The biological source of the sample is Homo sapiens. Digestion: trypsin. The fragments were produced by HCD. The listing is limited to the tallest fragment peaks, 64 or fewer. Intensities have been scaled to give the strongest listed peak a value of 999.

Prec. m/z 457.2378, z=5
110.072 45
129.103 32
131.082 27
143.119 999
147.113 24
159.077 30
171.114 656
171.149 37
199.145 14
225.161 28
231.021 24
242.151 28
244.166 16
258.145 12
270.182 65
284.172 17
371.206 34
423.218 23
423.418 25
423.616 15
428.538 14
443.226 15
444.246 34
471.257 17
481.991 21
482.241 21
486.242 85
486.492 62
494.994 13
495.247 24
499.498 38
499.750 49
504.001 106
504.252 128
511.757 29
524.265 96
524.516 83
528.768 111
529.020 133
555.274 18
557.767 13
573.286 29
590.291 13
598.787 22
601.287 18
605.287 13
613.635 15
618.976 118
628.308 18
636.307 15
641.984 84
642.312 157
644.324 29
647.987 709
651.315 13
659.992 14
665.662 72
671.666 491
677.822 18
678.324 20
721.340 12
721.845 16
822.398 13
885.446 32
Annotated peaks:
  147.113 y1+
  284.172 y2+
  371.206 y3+
  628.308 y5+
  885.446 y8+
  443.226 y8++
  511.757 y9++
  555.274 y10++
  598.787 y11++
  642.312 y12++
  428.538 y12+++
  677.822 y13++
  721.340 y14++
  618.976 y18+++
  647.987 y19+++
  671.666 y20+++
  423.218 y21^5
  171.114 b2+
  270.182 b3+
  129.103 y1-H2O+
  482.241 y4-H2O+
  143.119 a2+
  131.082 int(AS-CO)
  159.077 int(AS)
  171.149 int(VV-CO)
  199.145 int(VV)
  242.151 int(IQ)
  258.145 int(VAS)
  110.072 imm H
  423.418 y21^5 isotope
  423.616 y21^5 2nd isotope
  678.324 y13++ isotope
  721.845 y14++ isotope
Likeliest peptide: AVVASSRLGSASSSHGSIQESHK [99%]
Mass error: +5.0 ppm
Matched intensity: 73%
Precursor neutral mass: 2281.153 Da